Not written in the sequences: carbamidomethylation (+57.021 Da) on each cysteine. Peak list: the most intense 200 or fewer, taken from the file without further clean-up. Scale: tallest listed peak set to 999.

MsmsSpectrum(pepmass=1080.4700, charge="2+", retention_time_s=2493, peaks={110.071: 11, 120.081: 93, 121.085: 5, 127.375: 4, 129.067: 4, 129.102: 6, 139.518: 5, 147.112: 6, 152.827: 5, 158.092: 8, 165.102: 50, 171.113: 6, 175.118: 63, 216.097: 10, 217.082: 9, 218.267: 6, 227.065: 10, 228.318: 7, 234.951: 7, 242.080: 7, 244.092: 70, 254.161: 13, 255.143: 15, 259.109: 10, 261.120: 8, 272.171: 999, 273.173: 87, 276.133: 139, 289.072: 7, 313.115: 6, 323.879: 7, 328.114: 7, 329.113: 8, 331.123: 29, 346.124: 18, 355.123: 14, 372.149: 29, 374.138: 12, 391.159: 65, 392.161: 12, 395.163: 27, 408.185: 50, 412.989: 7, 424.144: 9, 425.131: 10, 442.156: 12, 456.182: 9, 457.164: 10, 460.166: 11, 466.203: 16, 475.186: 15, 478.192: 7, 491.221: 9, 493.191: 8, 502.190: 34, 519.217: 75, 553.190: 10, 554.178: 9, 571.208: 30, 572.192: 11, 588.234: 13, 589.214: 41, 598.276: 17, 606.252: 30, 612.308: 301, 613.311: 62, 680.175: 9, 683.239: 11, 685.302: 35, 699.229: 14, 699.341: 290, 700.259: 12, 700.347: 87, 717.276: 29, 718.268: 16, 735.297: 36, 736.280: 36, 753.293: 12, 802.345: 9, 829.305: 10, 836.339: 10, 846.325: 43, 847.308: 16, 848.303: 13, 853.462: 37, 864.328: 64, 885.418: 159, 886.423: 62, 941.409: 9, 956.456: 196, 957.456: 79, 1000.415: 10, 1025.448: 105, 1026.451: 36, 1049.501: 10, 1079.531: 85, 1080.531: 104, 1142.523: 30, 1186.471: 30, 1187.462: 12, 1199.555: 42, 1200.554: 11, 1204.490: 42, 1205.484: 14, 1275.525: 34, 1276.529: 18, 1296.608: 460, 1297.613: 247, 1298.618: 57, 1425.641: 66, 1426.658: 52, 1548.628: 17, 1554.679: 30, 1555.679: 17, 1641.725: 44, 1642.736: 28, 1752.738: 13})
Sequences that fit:
1. FQDQSEEPGWAWSPQDPR, confident
Elemental formula: C96H130N26O32; Precursor mass error: -4.2 ppm; Intensity explained: 81%; Bond coverage: 13 of 17; Observed mass: 2158.925 Da; Order not fixed by the main ion series: F1-Q2, G9-W10, P14-D16
Peak identities: 120.081: immonium F, 121.085: immonium F iso1, 158.092: y1-NH3, 175.118: y1, 216.097: internal-QS, 217.082: internal-SE, 244.092: internal-QD, 254.161: y2-H2O, 255.143: y2-NH3, 259.109: b2-NH3, 272.171: y2, 273.173: y2 iso1, 276.133: b2, 313.115: internal-DQS-H2O, 328.114: internal-SEE-H2O, 331.123: internal-DQS, 346.124: internal-SEE, 372.149: internal-QDQ, 374.138: b3-NH3, 391.159: b3, 392.161: b3 iso1, 460.166: internal-DQSE, 491.221: a4, 502.190: b4-NH3, 519.217: b4, 588.234: b5-H2O, 598.276: internal-PGWAW, 606.252: b5, 612.308: y5, 613.311: y5 iso1, 685.302: internal-PGWAWS, 699.341: y6, 700.347: y6 iso1, 717.276: b6-H2O, 718.268: b6-NH3, 735.297: b6, 836.339: a7, 846.325: b7-H2O, 847.308: b7-NH3, 864.328: b7, 885.418: y7, 886.423: y7 iso1, 956.456: y8, 957.456: y8 iso1, 1186.471: b10-H2O, 1199.555: y10, 1200.554: y10 iso1, 1204.490: b10, 1205.484: b10 iso1, 1275.525: b11, 1276.529: b11 iso1, 1296.608: y11, 1297.613: y11 iso1, 1298.618: y11 iso2, 1425.641: y12, 1548.628: b13, 1554.679: y13, 1555.679: y13 iso1, 1641.725: y14, 1642.736: y14 iso1

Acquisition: The sample is from Homo sapiens. The fragmentation method was HCD.